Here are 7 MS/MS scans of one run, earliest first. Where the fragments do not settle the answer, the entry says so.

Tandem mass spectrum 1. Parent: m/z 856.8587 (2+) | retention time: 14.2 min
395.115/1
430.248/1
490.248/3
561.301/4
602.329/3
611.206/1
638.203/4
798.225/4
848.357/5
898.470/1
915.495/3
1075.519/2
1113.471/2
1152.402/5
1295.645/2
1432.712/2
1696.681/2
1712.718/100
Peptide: C(cam)HN(-nh3)NEC(cam)PTGVATQNK
Match probability: 30%
Alternatives: C(cam)HNN(-nh3)EC(cam)PTGVATQNK 10%
Peak identities for the first candidate:
395.115/1 = b3
430.248/1 = unassigned
490.248/3 = unassigned
561.301/4 = y5
602.329/3 = unassigned
611.206/1 = unassigned
638.203/4 = b5
798.225/4 = b6
848.357/5 = precursor-NH3^2+
898.470/1 = y9-NH3
915.495/3 = y9
1075.519/2 = y10
1113.471/2 = unassigned
1152.402/5 = b10
1295.645/2 = unassigned
1432.712/2 = unassigned
1696.681/2 = unassigned
1712.718/100 = precursor

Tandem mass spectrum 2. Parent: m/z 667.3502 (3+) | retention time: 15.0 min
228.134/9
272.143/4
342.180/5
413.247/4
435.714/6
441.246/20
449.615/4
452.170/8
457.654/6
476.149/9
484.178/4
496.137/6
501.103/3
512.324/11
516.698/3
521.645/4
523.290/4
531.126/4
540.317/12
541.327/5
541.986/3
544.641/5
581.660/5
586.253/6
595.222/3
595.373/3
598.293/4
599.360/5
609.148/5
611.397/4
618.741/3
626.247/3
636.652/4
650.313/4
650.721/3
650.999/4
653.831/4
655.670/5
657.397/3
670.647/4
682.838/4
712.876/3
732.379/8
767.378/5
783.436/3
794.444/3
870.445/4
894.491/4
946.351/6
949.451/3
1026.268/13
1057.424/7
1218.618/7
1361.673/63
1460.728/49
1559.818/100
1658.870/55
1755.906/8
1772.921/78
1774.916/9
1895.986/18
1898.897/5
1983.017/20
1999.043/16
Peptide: NLNVVVGSEH(cam)THGAQKPR
Match probability: 35%
Peak identities:
228.134/9 = b2
272.143/4 = unassigned
342.180/5 = b3
413.247/4 = unassigned
435.714/6 = unassigned
441.246/20 = b4
449.615/4 = unassigned
452.170/8 = unassigned
457.654/6 = unassigned
476.149/9 = unassigned
484.178/4 = unassigned
496.137/6 = unassigned
501.103/3 = unassigned
512.324/11 = unassigned
516.698/3 = unassigned
521.645/4 = unassigned
523.290/4 = b5-NH3
531.126/4 = unassigned
540.317/12 = b5
541.327/5 = unassigned
541.986/3 = unassigned
544.641/5 = unassigned
581.660/5 = unassigned
586.253/6 = unassigned
595.222/3 = unassigned
595.373/3 = unassigned
598.293/4 = unassigned
599.360/5 = y5
609.148/5 = unassigned
611.397/4 = unassigned
618.741/3 = unassigned
626.247/3 = unassigned
636.652/4 = unassigned
650.313/4 = unassigned
650.721/3 = unassigned
650.999/4 = unassigned
653.831/4 = unassigned
655.670/5 = unassigned
657.397/3 = unassigned
670.647/4 = unassigned
682.838/4 = unassigned
712.876/3 = unassigned
732.379/8 = unassigned
767.378/5 = unassigned
783.436/3 = b8
794.444/3 = unassigned
870.445/4 = unassigned
894.491/4 = y8
946.351/6 = unassigned
949.451/3 = unassigned
1026.268/13 = unassigned
1057.424/7 = unassigned
1218.618/7 = unassigned
1361.673/63 = y12
1460.728/49 = y13
1559.818/100 = y14
1658.870/55 = y15
1755.906/8 = y16-NH3
1772.921/78 = y16
1774.916/9 = unassigned
1895.986/18 = unassigned
1898.897/5 = unassigned
1983.017/20 = unassigned
1999.043/16 = unassigned

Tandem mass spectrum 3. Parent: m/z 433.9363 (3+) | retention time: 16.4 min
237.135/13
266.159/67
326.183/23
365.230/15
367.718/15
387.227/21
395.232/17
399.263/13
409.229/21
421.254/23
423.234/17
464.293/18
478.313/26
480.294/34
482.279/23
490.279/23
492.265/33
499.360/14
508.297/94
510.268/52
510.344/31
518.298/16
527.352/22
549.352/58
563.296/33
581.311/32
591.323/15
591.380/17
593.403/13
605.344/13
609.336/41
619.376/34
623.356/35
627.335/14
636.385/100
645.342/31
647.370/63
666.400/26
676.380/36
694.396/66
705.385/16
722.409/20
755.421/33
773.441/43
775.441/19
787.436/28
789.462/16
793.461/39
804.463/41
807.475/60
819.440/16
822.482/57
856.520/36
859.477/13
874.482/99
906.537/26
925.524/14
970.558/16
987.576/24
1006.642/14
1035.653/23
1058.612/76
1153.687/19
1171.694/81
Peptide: not identified

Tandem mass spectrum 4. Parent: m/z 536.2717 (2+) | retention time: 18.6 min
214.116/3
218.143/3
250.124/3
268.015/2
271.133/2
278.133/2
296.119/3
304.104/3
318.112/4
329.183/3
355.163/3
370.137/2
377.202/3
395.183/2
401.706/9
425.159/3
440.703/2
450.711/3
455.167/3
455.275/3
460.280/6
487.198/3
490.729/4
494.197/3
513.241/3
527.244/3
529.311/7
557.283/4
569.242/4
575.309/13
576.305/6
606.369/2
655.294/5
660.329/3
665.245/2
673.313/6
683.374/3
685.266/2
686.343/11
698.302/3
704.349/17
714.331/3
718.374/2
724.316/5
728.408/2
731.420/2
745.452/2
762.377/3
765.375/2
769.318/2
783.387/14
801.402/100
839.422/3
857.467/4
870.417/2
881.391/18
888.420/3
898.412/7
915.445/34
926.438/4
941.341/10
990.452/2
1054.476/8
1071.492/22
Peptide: GVNPEN(deam)LEAK
Match probability: 99%
Calculated monoisotopic mass: 1070.5244 Da
Peak identities:
214.116/3 = unassigned
218.143/3 = unassigned
250.124/3 = unassigned
268.015/2 = unassigned
271.133/2 = unassigned
278.133/2 = unassigned
296.119/3 = unassigned
304.104/3 = unassigned
318.112/4 = unassigned
329.183/3 = y3-H2O
355.163/3 = unassigned
370.137/2 = unassigned
377.202/3 = unassigned
395.183/2 = unassigned
401.706/9 = unassigned
425.159/3 = unassigned
440.703/2 = unassigned
450.711/3 = unassigned
455.167/3 = unassigned
455.275/3 = unassigned
460.280/6 = y4
487.198/3 = unassigned
490.729/4 = unassigned
494.197/3 = unassigned
513.241/3 = unassigned
527.244/3 = unassigned
529.311/7 = unassigned
557.283/4 = unassigned
569.242/4 = unassigned
575.309/13 = y5
576.305/6 = unassigned
606.369/2 = unassigned
655.294/5 = int(PEN(deam)LEA)
660.329/3 = unassigned
665.245/2 = unassigned
673.313/6 = unassigned
683.374/3 = unassigned
685.266/2 = unassigned
686.343/11 = y6-H2O
698.302/3 = unassigned
704.349/17 = y6
714.331/3 = unassigned
718.374/2 = unassigned
724.316/5 = unassigned
728.408/2 = unassigned
731.420/2 = unassigned
745.452/2 = unassigned
762.377/3 = unassigned
765.375/2 = unassigned
769.318/2 = unassigned
783.387/14 = y7-H2O
801.402/100 = y7
839.422/3 = unassigned
857.467/4 = unassigned
870.417/2 = unassigned
881.391/18 = unassigned
888.420/3 = unassigned
898.412/7 = y8-NH3
915.445/34 = y8
926.438/4 = unassigned
941.341/10 = unassigned
990.452/2 = unassigned
1054.476/8 = unassigned
1071.492/22 = unassigned

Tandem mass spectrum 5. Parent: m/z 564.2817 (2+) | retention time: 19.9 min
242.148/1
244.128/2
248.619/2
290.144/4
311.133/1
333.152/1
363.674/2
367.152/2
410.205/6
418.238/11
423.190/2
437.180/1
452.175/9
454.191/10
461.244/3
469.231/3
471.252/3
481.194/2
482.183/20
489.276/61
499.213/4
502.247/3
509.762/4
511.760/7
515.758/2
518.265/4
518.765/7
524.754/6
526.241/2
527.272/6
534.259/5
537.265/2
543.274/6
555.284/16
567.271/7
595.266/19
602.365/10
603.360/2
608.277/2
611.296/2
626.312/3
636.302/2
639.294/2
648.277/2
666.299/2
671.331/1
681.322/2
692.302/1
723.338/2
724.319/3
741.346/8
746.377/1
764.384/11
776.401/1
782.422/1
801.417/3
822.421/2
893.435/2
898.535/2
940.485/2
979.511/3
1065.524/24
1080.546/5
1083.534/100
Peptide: STVVDIAKDR and an aluminium ion in place of three protons (+23.958 Da), position not fixed by the fragments
Match probability: 90%
Peak identities:
242.148/1 = unassigned
244.128/2 = unassigned
248.619/2 = unassigned
290.144/4 = y2
311.133/1 = unassigned
333.152/1 = unassigned
363.674/2 = unassigned
367.152/2 = unassigned
410.205/6 = unassigned
418.238/11 = y3
423.190/2 = unassigned
437.180/1 = unassigned
452.175/9 = unassigned
454.191/10 = unassigned
461.244/3 = y8-H2O^2+
469.231/3 = unassigned
471.252/3 = unassigned
481.194/2 = unassigned
482.183/20 = unassigned
489.276/61 = y4
499.213/4 = unassigned
502.247/3 = unassigned
509.762/4 = unassigned
511.760/7 = y9-H2O^2+
515.758/2 = unassigned
518.265/4 = unassigned
518.765/7 = unassigned
524.754/6 = unassigned
526.241/2 = unassigned
527.272/6 = unassigned
534.259/5 = unassigned
537.265/2 = unassigned
543.274/6 = unassigned
555.284/16 = precursor-H2O^2+
567.271/7 = unassigned
595.266/19 = unassigned
602.365/10 = y5
603.360/2 = unassigned
608.277/2 = unassigned
611.296/2 = a6
626.312/3 = unassigned
636.302/2 = unassigned
639.294/2 = b6
648.277/2 = unassigned
666.299/2 = unassigned
671.331/1 = unassigned
681.322/2 = unassigned
692.302/1 = unassigned
723.338/2 = y6-H2O
724.319/3 = y6-NH3
741.346/8 = y6
746.377/1 = unassigned
764.384/11 = unassigned
776.401/1 = unassigned
782.422/1 = unassigned
801.417/3 = unassigned
822.421/2 = y7-H2O
893.435/2 = unassigned
898.535/2 = unassigned
940.485/2 = unassigned
979.511/3 = unassigned
1065.524/24 = unassigned
1080.546/5 = unassigned
1083.534/100 = unassigned

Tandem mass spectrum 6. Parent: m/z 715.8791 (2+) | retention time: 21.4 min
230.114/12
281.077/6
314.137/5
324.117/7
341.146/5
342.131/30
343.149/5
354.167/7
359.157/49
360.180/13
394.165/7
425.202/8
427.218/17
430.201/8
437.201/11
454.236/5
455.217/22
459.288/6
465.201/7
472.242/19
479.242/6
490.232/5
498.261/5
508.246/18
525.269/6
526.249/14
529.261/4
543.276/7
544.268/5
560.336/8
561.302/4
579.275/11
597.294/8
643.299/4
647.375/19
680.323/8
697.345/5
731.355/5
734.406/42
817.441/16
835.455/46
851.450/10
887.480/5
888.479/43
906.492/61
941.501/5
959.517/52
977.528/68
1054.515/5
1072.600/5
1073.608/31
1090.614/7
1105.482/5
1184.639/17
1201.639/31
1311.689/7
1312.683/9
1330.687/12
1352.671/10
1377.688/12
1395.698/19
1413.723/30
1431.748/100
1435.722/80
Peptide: TQEIAAT(-h2o)SSTVNVK
Match probability: 70%
Peak identities:
230.114/12 = b2
281.077/6 = unassigned
314.137/5 = unassigned
324.117/7 = unassigned
341.146/5 = b3-H2O
342.131/30 = b3-NH3
343.149/5 = unassigned
354.167/7 = unassigned
359.157/49 = b3
360.180/13 = unassigned
394.165/7 = unassigned
425.202/8 = unassigned
427.218/17 = unassigned
430.201/8 = unassigned
437.201/11 = unassigned
454.236/5 = b4-H2O
455.217/22 = b4-NH3
459.288/6 = y4
465.201/7 = unassigned
472.242/19 = b4
479.242/6 = unassigned
490.232/5 = unassigned
498.261/5 = unassigned
508.246/18 = unassigned
525.269/6 = b5-H2O
526.249/14 = b5-NH3
529.261/4 = unassigned
543.276/7 = b5
544.268/5 = unassigned
560.336/8 = y5
561.302/4 = unassigned
579.275/11 = unassigned
597.294/8 = b6-NH3
643.299/4 = unassigned
647.375/19 = y6
680.323/8 = b7-NH3
697.345/5 = b7
731.355/5 = unassigned
734.406/42 = y7
817.441/16 = y8
835.455/46 = unassigned
851.450/10 = unassigned
887.480/5 = unassigned
888.479/43 = y9
906.492/61 = unassigned
941.501/5 = y10-H2O
959.517/52 = y10
977.528/68 = unassigned
1054.515/5 = b11-NH3
1072.600/5 = y11
1073.608/31 = unassigned
1090.614/7 = unassigned
1105.482/5 = unassigned
1184.639/17 = unassigned
1201.639/31 = y12
1311.689/7 = y13-H2O
1312.683/9 = y13-NH3
1330.687/12 = unassigned
1352.671/10 = unassigned
1377.688/12 = unassigned
1395.698/19 = unassigned
1413.723/30 = unassigned
1431.748/100 = unassigned
1435.722/80 = unassigned

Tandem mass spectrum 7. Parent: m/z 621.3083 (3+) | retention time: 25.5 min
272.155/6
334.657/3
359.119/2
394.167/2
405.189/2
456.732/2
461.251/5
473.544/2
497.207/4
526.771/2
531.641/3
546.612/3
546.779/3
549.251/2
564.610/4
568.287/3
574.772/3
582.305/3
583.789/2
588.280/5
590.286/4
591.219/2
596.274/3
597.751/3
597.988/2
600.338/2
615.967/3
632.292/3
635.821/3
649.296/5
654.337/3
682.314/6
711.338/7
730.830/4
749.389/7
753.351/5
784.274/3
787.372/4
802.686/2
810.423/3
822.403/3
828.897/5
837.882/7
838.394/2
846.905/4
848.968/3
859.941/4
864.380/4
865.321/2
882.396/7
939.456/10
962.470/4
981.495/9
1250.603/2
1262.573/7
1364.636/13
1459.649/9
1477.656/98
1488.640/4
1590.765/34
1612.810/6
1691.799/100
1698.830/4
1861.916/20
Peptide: GITINTSH(cam)VEYETANR
Match probability: 75%
Peak identities:
272.155/6 = unassigned
334.657/3 = unassigned
359.119/2 = unassigned
394.167/2 = unassigned
405.189/2 = unassigned
456.732/2 = unassigned
461.251/5 = y4
473.544/2 = unassigned
497.207/4 = int(NTSH(cam))
526.771/2 = unassigned
531.641/3 = unassigned
546.612/3 = unassigned
546.779/3 = b10-NH3^2+
549.251/2 = unassigned
564.610/4 = unassigned
568.287/3 = unassigned
574.772/3 = unassigned
582.305/3 = unassigned
583.789/2 = unassigned
588.280/5 = y9^2+
590.286/4 = y5
591.219/2 = unassigned
596.274/3 = unassigned
597.751/3 = unassigned
597.988/2 = unassigned
600.338/2 = b6
615.967/3 = unassigned
632.292/3 = unassigned
635.821/3 = unassigned
649.296/5 = unassigned
654.337/3 = unassigned
682.314/6 = y11^2+
711.338/7 = unassigned
730.830/4 = y12-NH3^2+
749.389/7 = unassigned
753.351/5 = y6
784.274/3 = unassigned
787.372/4 = b14^2+
802.686/2 = unassigned
810.423/3 = unassigned
822.403/3 = unassigned
828.897/5 = unassigned
837.882/7 = y14-NH3^2+
838.394/2 = unassigned
846.905/4 = unassigned
848.968/3 = unassigned
859.941/4 = unassigned
864.380/4 = y7-H2O
865.321/2 = unassigned
882.396/7 = y7
939.456/10 = unassigned
962.470/4 = unassigned
981.495/9 = unassigned
1250.603/2 = unassigned
1262.573/7 = y10
1364.636/13 = unassigned
1459.649/9 = y12-H2O
1477.656/98 = y12
1488.640/4 = unassigned
1590.765/34 = y13
1612.810/6 = unassigned
1691.799/100 = y14
1698.830/4 = unassigned
1861.916/20 = unassigned

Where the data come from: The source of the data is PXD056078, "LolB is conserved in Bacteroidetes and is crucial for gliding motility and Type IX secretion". Organism(s): Flavobacterium johnsoniae. Proteins were subjected to digestion with trypsin. Acquisition was done on timsTOF Pro.